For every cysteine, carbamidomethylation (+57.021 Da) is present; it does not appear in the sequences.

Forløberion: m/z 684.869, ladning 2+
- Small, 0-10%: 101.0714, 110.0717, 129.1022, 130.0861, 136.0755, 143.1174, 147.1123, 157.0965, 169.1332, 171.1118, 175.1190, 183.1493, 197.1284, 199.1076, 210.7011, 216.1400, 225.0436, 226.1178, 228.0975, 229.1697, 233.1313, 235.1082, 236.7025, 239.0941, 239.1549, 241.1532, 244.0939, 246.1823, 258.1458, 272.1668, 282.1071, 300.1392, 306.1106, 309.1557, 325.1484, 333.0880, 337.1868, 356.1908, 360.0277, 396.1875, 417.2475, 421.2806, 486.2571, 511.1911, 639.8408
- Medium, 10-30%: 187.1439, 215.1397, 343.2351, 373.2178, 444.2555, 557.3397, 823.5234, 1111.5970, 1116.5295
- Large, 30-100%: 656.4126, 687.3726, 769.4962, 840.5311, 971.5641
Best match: AGDGPMALVLAPTR (firm, 99%)
Modified residues: none
Chemical formula: C59H101N17O18S
Calculated monoisotopic mass: 1367.7231 Da
Bonds covered: 9 of 13
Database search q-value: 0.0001
Source protein: RNA helicase (CHLRE_03g158750v5, A0A2K3DW82)
Protein positions: 191-204
Order not shown by the fragments: A1-D3, G4-P5, P12-T13
Fragment annotation: 101.0714 (a2); 171.1118 (int. PT-CO); 175.1190 (y1); 199.1076 (int. PT); 244.0939 (b3); 300.1392 (int. PMA); 356.1908 (y3-NH3); 373.2178 (y3); 444.2555 (y4); 511.1911 (b6-H2O); 557.3397 (y5); 656.4126 (y6); 769.4962 (y7); 840.5311 (y8); 971.5641 (y9)

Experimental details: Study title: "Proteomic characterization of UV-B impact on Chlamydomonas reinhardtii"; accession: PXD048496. Species: Chlamydomonas reinhardtii. Experimental condition: material: cells, membrane-enriched pellet; treatment: UV-B; time: 16 h; medium: High Salt Medium. The digestion used trypsin. Source instrument: Q Exactive HF.